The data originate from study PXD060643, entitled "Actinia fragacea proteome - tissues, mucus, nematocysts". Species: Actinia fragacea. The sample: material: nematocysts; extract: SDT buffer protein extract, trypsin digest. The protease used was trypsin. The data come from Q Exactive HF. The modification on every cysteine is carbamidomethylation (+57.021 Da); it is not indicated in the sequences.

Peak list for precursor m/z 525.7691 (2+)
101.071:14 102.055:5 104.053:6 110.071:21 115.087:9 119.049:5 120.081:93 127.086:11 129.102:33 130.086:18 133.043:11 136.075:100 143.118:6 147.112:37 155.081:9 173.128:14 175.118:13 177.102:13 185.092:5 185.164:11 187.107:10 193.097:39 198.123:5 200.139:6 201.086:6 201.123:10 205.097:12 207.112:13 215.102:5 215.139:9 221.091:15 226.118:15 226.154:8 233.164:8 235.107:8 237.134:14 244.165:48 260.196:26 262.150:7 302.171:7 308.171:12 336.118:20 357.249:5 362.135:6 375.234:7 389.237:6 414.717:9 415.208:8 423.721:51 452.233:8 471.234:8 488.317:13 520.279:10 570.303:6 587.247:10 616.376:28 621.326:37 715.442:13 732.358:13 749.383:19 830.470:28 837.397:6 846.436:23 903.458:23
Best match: FGPQTMELK 99%
Elemental formula: C47H75N11O14S; Calculated monoisotopic mass: 1049.5216 Da; Mass error: +2.0 ppm; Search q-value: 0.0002; Observed mass: 1049.524 Da
Annotated peaks: 101.071: imm. Q; 102.055: imm. E; 104.053: imm. M; 120.081: imm. F; 129.102: y1-H2O; 130.086: y1-NH3; 147.112: y1; 177.102: a2; 205.097: b2; 260.196: y2; 362.135: int. TME; 389.237: y3; 414.717: y7-H2O(2+); 415.208: y7-NH3(2+); 423.721: y7(2+); 452.233: y8(2+); 520.279: y4; 587.247: int. PQTME; 621.326: y5; 732.358: y6-NH3; 749.383: y6; 846.436: y7; 903.458: y8